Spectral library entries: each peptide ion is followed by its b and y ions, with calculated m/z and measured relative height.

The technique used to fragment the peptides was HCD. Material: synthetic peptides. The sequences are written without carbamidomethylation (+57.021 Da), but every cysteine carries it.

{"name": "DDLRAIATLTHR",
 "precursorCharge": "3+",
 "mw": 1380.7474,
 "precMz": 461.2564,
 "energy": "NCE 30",
 "peakList": [[175.119,180,"y1"],[207.116,90,"y3^2+"],[231.061,50,"b2"],[263.658,160,"y4^2+"],[286.145,100,"b5^2+"],[312.178,200,"y2"],[314.182,160,"y5^2+"],[413.226,1000,"y3"],[428.730,100,"b8^2+"],[526.310,450,"y4"],[571.283,300,"b5"],[576.354,140,"y10^2+"],[627.357,310,"y5"],[684.367,270,"b6"],[698.394,260,"y6"],[755.405,390,"b7"],[856.452,240,"b8"]]}

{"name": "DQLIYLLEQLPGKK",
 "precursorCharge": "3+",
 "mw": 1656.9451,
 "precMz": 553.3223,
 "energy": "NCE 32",
 "peakList": [[147.113,60,"y1"],[215.145,40,"y4^2+"],[244.093,1000,"b2"],[275.208,30,"y2"],[332.229,50,"y3"],[357.177,290,"b3"],[400.237,30,"y7^2+"],[429.282,870,"y4"],[456.779,150,"y8^2+"],[470.261,80,"b4"],[513.321,160,"y9^2+"],[542.366,170,"y5"],[594.853,420,"y10^2+"],[633.324,60,"b5"],[651.395,220,"y11^2+"],[670.425,200,"y6"],[707.937,160,"y12^2+"],[746.408,50,"b6"],[799.467,450,"y7"],[912.551,510,"y8"],[1025.635,250,"y9"],[1188.699,200,"y10"]]}

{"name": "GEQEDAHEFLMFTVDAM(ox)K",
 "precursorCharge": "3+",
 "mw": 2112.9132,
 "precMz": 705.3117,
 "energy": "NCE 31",
 "peakList": [[147.113,220,"y1"],[187.071,440,"b2"],[294.148,290,"y2"],[315.130,110,"b3"],[365.185,350,"y3"],[414.202,110,"y7^2+"],[480.212,530,"y4"],[522.207,50,"b9^2+"],[578.749,60,"b10^2+"],[579.281,660,"y5"],[644.269,50,"b11^2+"],[680.328,1000,"y6"],[767.295,120,"b7"],[778.368,110,"y13^2+"],[827.397,960,"y7"],[896.338,270,"b8"],[900.403,140,"y15^2+"],[958.437,430,"y8"],[964.432,110,"y16^2+"],[1043.406,560,"b9"],[1071.521,130,"y9"],[1156.491,780,"b10"],[1218.590,60,"y10"],[1287.531,240,"b11"]]}

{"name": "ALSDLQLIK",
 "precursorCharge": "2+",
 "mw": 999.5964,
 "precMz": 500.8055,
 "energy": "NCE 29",
 "peakList": [[147.113,60,"y1"],[185.128,240,"b2"],[260.197,40,"y2"],[272.160,20,"b3"],[373.281,50,"y3"],[387.187,10,"b4"],[465.287,20,"y8^2+"],[501.340,40,"y4"],[614.424,110,"y5"],[729.451,110,"y6"],[741.414,10,"b7"],[816.483,1000,"y7"],[929.567,20,"y8"]]}

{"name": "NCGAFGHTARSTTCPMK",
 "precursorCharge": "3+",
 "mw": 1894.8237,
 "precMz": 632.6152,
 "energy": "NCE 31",
 "peakList": [[147.113,90,"y1"],[275.081,290,"b2"],[278.153,20,"y2"],[332.102,110,"b3"],[375.206,170,"y3"],[403.139,50,"b4"],[526.255,20,"y9^2+"],[535.237,40,"y4"],[576.779,80,"y10^2+"],[636.284,30,"y5"],[645.308,100,"y11^2+"],[673.819,320,"y12^2+"],[744.288,20,"b7"],[747.353,420,"y13^2+"],[761.320,30,"b14^2+"],[782.872,190,"y14^2+"],[809.846,20,"b15^2+"],[811.382,1000,"y15^2+"],[824.364,20,"y7"],[891.398,70,"y16^2+"],[1051.502,20,"y9"],[1152.550,30,"y10"]]}

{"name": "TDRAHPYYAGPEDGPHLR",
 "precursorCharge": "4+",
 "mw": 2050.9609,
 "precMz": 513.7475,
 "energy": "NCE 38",
 "peakList": [[175.119,250,"y1"],[213.135,100,"y3^2+"],[217.082,20,"b2"],[261.661,140,"y4^2+"],[288.203,250,"y2"],[290.172,200,"y5^2+"],[291.143,120,"b5^2+"],[339.670,130,"b6^2+"],[347.685,40,"y6^2+"],[373.183,110,"b3"],[421.201,200,"b7^2+"],[425.262,250,"y3"],[444.220,70,"b4"],[460.733,240,"y8^2+"],[489.244,200,"y9^2+"],[502.733,110,"b8^2+"],[522.315,200,"y4"],[524.762,50,"y10^2+"],[538.251,80,"b9^2+"],[566.762,170,"b10^2+"],[579.336,610,"y5"],[581.279,1000,"b5"],[678.332,20,"b6"],[694.363,280,"y6"],[823.406,170,"y7"],[841.395,50,"b7"],[920.458,120,"y8"],[977.480,170,"y9"],[1004.458,30,"b8"],[1048.517,90,"y10"],[1132.517,40,"b10"]]}

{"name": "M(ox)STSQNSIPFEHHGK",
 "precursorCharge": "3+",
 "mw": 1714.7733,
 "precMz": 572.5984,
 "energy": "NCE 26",
 "peakList": [[204.134,20,"y2"],[235.075,90,"b2"],[341.193,40,"y3"],[423.154,20,"b4"],[426.212,520,"y7^2+"],[478.252,40,"y4"],[482.754,20,"y8^2+"],[526.270,20,"y9^2+"],[583.291,40,"y10^2+"],[607.295,30,"y5"],[647.320,20,"y11^2+"],[665.256,50,"b6"],[688.301,50,"b12^2+"],[690.836,90,"y12^2+"],[741.360,120,"y13^2+"],[752.288,160,"b7"],[754.363,50,"y6"],[784.876,70,"y14^2+"],[851.416,1000,"y7"],[964.500,20,"y8"],[1051.532,10,"y9"]]}

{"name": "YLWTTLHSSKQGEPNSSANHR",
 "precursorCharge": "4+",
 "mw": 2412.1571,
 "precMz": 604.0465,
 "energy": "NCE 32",
 "peakList": [[175.119,290,"y1"],[277.155,390,"b2"],[312.178,100,"y2"],[336.165,50,"y6^2+"],[393.186,40,"y7^2+"],[426.221,100,"y3"],[441.712,940,"y8^2+"],[442.217,420,"y12^3+"],[463.234,60,"b3"],[497.258,250,"y4"],[545.924,220,"y15^3+"],[583.619,90,"y16^3+"],[584.290,370,"y5"],[617.302,240,"y17^3+"],[650.984,490,"y18^3+"],[662.821,70,"y12^2+"],[663.322,70,"b18^3+"],[671.322,490,"y6"],[673.349,40,"b11^2+"],[701.336,250,"b19^3+"],[701.859,50,"b12^2+"],[706.337,190,"y13^2+"],[713.010,880,"y19^3+"],[749.853,470,"y14^2+"],[750.705,120,"y20^3+"],[785.365,220,"y7"],[818.383,470,"y15^2+"],[874.925,160,"y16^2+"],[882.418,1000,"y8"],[925.449,190,"y17^2+"],[975.972,110,"y18^2+"],[1051.500,90,"b19^2+"],[1068.482,140,"y10"]]}

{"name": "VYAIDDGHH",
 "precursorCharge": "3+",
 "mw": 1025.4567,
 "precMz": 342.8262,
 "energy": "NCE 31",
 "peakList": [[147.071,30,"y2^2+"],[156.077,1000,"y1"],[175.582,40,"y3^2+"],[233.096,40,"y4^2+"],[263.139,210,"b2"],[293.136,110,"y2"],[334.176,120,"b3"],[347.151,50,"y6^2+"],[350.157,250,"y3"],[465.184,290,"y4"],[580.211,870,"y5"],[693.295,270,"y6"],[764.332,160,"y7"]]}